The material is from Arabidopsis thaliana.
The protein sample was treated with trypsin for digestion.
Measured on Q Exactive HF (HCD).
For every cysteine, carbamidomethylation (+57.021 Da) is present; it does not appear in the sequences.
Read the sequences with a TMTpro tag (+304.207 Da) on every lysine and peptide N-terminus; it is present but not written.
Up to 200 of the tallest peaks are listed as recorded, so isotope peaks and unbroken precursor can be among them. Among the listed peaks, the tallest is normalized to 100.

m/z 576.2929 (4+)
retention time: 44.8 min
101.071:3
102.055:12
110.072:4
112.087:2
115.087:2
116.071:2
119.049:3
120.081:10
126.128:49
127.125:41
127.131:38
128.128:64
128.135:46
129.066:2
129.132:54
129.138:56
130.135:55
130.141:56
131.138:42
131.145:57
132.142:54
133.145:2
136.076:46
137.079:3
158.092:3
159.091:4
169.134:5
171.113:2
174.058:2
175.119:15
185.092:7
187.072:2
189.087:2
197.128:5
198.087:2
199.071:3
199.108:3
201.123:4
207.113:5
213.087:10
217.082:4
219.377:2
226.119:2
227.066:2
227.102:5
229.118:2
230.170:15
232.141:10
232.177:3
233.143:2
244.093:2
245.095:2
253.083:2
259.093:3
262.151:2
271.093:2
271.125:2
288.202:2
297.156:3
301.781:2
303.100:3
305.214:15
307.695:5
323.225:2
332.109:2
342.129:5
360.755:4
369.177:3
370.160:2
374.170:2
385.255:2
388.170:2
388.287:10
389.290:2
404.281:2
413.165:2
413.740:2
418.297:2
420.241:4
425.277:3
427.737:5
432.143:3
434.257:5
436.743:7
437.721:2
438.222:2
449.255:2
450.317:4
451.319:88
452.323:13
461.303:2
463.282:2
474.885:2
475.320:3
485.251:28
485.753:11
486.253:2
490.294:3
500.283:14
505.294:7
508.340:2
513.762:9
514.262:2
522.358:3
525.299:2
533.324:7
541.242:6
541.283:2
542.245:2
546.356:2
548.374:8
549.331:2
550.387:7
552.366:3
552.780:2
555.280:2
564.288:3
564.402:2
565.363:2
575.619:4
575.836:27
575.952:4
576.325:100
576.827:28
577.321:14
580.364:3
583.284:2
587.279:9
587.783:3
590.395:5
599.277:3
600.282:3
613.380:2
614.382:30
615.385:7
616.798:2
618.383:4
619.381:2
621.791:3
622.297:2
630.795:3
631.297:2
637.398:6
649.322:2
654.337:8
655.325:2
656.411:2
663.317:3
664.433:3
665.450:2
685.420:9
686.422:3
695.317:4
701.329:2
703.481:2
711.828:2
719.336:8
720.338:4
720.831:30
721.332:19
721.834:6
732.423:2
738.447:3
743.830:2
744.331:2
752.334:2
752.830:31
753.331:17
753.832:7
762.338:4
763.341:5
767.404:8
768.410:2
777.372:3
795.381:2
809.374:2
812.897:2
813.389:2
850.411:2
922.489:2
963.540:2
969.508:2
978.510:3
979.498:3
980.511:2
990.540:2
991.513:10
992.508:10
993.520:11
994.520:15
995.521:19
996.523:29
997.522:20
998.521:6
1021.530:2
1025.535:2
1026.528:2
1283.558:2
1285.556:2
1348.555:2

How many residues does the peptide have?
Its length is 14 residues.

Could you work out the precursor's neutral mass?
The expression (m/z − 1.00728) × 4 evaluates to 2301.142 Da.

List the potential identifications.
1. RYTEN[+0.9840]GM[+15.9949]SEDLAYK - confident, 99%

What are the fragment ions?
102.055 (E immonium), 112.087 (R-NH3 immonium), 126.128 (reporter), 127.125 (reporter), 127.131 (reporter), 128.128 (reporter), 128.135 (reporter), 129.132 (reporter), 129.138 (reporter), 130.135 (reporter), 130.141 (reporter), 131.138 (reporter), 131.145 (reporter), 132.142 (reporter), 133.145 (reporter), 136.076 (Y immonium), 137.079 (Y immonium isotope), 305.214 (whole tag), 307.695 (y2²⁺), 332.109 (SED internal), 427.737 (b4²⁺), 451.319 (y1), 452.323 (y1 isotope), 485.251 (b5²⁺), 485.753 (b5²⁺ isotope), 486.253 (b5²⁺ 2nd isotope), 513.762 (b6²⁺), 514.262 (b6²⁺ isotope), 587.279 (b7²⁺), 587.783 (b7²⁺ isotope), 614.382 (y2), 615.385 (y2 isotope), 621.791 (b8-H2O²⁺), 622.297 (b8-H2O²⁺ isotope), 630.795 (b8²⁺), 631.297 (b8²⁺ isotope), 685.420 (y3), 686.422 (y3 isotope), 695.317 (b9²⁺), 743.830 (b10-H2O²⁺), 744.331 (b10-H2O²⁺ isotope), 752.830 (b10²⁺), 753.331 (b10²⁺ isotope), 753.832 (b10²⁺ 2nd isotope), 809.374 (b11²⁺)

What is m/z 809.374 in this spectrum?
The signal at m/z 809.374 corresponds to b11²⁺, namely the first 11 residues (RYTENGMSEDL), charge 2+.

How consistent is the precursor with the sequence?
Compared with the calculated m/z (576.2934), the error amounts to -0.8 ppm.

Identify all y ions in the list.
y1, y2 and y3.

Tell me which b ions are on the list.
b4, b5, b6, b7, b8, b9, b10 and b11.